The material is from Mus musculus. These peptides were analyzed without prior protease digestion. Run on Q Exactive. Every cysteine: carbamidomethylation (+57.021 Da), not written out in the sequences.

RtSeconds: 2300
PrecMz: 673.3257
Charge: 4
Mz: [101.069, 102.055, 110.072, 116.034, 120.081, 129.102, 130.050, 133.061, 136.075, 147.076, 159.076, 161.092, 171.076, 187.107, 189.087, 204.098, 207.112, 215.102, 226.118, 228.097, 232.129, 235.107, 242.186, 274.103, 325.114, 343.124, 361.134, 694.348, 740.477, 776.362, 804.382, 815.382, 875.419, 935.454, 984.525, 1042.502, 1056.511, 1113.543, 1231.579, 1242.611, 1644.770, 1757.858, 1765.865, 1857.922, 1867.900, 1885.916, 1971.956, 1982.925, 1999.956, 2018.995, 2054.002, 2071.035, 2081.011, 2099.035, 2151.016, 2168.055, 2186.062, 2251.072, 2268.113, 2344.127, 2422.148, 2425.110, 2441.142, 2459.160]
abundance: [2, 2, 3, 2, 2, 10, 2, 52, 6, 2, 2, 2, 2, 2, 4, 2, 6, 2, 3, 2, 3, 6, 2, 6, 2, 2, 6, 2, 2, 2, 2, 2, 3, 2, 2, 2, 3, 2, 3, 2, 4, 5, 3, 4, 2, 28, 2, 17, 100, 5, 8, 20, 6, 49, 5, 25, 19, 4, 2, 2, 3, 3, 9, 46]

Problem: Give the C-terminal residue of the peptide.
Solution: Asparagine (N).

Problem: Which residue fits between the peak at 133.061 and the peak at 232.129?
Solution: Subtraction gives 99.068, which matches the residue mass of valine (V) (99.068).

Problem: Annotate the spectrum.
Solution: 102.06 immonium E; 110.07 immonium H; 116.03 y(1)-NH3; 133.06 y(1); 136.08 immonium Y; 159.08 internal TG; 161.09 internal ST-CO; 171.08 internal ST-H2O; 187.11 internal VS; 189.09 internal ST; 207.11 a(2); 215.10 y(2)-NH3; 232.13 y(2); 235.11 b(2); 242.19 internal LK; 274.10 internal TGD; 361.13 internal STGD; 984.53 b(8); 1242.61 b(10); 1644.77 b(13); 1757.86 b(14); 1857.92 a(15); 1867.90 b(15)-H2O; 1885.92 b(15); 1971.96 a(16); 1982.93 b(16)-NH3; 1999.96 b(16); 2071.04 a(17); 2081.01 b(17)-H2O; 2099.04 b(17); 2168.06 b(18)-H2O; 2186.06 b(18); 2344.13 b(20); 2441.14 b(21)-H2O; 2459.16 b(21)

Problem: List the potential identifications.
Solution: {"AYLKKNHEEEMRDLQNVSTGDVN": "very strong"}

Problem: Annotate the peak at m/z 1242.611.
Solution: At m/z 1242.611 the ion is b(10), which denotes the first 10 residues (AYLKKNHEEE), charge 1+.

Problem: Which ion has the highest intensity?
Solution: The ion observed at m/z 1999.956 is b(16). It represents the first 16 residues (AYLKKNHEEEMRDLQN), charge 1+.